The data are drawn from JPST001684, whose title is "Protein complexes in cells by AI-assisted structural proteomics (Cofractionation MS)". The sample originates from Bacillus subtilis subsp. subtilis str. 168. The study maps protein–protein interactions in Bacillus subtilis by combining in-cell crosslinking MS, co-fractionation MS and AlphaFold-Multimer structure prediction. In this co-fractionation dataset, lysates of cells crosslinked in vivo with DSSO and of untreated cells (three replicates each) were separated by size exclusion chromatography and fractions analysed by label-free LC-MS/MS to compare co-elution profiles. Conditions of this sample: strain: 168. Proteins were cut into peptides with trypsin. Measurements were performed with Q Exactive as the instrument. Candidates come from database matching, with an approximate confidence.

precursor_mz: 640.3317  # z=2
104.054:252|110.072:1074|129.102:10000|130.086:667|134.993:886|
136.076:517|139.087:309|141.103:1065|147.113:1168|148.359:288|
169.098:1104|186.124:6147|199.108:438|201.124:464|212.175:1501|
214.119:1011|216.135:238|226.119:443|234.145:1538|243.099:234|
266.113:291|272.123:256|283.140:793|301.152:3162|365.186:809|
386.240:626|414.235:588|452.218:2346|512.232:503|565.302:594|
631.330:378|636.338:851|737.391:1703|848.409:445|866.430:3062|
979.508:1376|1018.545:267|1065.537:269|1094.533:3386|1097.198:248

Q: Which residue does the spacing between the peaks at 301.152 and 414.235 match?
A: The peaks are 113.083 apart, matching leucine or isoleucine (L/I) with residue mass 113.084.

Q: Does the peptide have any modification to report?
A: None.

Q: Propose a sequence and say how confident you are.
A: GKDIETALSMSK (prob. 99%)

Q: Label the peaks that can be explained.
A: y(1) at 147.113, y(2) at 234.145, y(3) at 365.186, y(4) at 452.218, y(5) at 565.302, y(6) at 636.338, y(7) at 737.391, y(8) at 866.430, y(9) at 979.508, y(10) at 1094.533, b(2) at 186.124, b(3) at 301.152, b(4) at 414.235, y(1)-H2O at 129.102, y(1)-NH3 at 130.086, y(2)-H2O at 216.135, b(2)-NH3 at 169.098, b(3)-H2O at 283.140, a(4) at 386.240, prec-H2O++ at 631.330, internal-LS at 201.124, M immonium at 104.054